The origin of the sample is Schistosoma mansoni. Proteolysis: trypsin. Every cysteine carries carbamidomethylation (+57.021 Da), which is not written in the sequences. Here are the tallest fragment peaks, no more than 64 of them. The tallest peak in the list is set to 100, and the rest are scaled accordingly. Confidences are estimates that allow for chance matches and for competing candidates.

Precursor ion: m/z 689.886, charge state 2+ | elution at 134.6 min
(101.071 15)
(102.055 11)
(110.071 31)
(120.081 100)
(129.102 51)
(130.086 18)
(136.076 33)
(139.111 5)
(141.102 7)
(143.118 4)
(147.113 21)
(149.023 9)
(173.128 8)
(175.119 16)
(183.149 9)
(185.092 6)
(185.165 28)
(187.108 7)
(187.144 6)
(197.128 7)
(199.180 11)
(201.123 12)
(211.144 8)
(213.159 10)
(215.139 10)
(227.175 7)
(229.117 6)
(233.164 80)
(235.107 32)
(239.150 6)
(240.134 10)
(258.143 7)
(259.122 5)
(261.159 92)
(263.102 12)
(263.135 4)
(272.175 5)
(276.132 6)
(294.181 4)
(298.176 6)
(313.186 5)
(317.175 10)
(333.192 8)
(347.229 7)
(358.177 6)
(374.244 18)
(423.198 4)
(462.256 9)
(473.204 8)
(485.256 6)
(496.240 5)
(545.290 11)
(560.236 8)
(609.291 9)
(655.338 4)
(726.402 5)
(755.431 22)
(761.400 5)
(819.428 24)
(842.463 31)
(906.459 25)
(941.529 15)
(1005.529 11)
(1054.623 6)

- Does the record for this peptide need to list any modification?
  Yep: oxidation on M8.

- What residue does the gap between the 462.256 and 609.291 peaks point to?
  Spacing 147.035 -> methionine (M) with oxidation, residue mass 147.035.

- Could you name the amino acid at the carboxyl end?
  Lysine, written K.

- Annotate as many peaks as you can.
  147.11 y1 +K
347.23 y3 +SI
462.26 y4 +D
609.29 y5 +M[Oxidation]
819.43 y7 +PI
906.46 y8 +S
1005.53 y9 +V
261.16 b2 +LF
374.24 b3 +L
129.10 y1-H2O
130.09 y1-NH3
545.29 y5-CH4SO
755.43 y7-CH4SO
842.46 y8-CH4SO
941.53 y9-CH4SO
233.16 a2
173.13 int SI-CO
183.15 int PI-CO
185.09 int SP
185.17 int LV-CO
187.11 int VS
201.12 int SI
211.14 int PI
213.16 int LV
298.18 int SPI
358.18 int PIM[Oxidation]
473.20 int PIM[Oxidation]D
560.24 int PIM[Oxidation]DS
120.08 imm F

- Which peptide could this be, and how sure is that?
  - LFLVSPIM[Oxidation]DSIK (99%)

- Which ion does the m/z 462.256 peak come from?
  The m/z 462.256 peak is y4, meaning the last 4 residues (DSIK), charge 1+.